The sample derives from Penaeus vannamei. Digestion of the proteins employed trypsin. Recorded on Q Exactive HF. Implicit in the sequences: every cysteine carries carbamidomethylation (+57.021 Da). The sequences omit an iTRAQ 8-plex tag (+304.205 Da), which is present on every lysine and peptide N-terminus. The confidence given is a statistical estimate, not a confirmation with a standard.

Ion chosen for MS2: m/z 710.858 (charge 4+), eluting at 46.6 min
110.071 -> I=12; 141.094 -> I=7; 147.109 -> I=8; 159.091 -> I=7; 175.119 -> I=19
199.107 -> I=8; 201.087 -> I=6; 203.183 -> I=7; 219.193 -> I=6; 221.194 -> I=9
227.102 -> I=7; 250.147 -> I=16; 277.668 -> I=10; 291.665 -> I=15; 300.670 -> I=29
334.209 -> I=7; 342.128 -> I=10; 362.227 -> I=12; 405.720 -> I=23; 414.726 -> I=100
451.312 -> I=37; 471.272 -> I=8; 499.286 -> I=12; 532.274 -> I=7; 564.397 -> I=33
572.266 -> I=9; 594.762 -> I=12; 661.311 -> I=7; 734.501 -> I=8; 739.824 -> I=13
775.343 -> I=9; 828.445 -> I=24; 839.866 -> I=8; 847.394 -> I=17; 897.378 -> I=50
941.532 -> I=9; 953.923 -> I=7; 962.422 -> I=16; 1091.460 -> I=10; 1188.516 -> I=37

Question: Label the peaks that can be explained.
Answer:
451.31  y1
564.40  y2
734.50  y4
572.27  b6(2+)
739.82  b9(2+)
775.34  b10(2+)
839.87  b11(2+)
897.38  b12(2+)
953.92  b13(2+)
110.07  Imm-H
159.09  Imm-W

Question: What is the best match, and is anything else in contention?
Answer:
  WEEEHQYGN[Deamidated]AEDIAEGIIK, probability 90%

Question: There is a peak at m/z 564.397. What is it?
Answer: What appears at m/z 564.397 is y2, namely the last 2 residues (IK), charge 1+.

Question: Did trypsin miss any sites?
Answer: No missed sites.

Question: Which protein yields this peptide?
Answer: Uncharacterized protein (C7M84_022289, A0A3R7MS62), residues 54 to 72.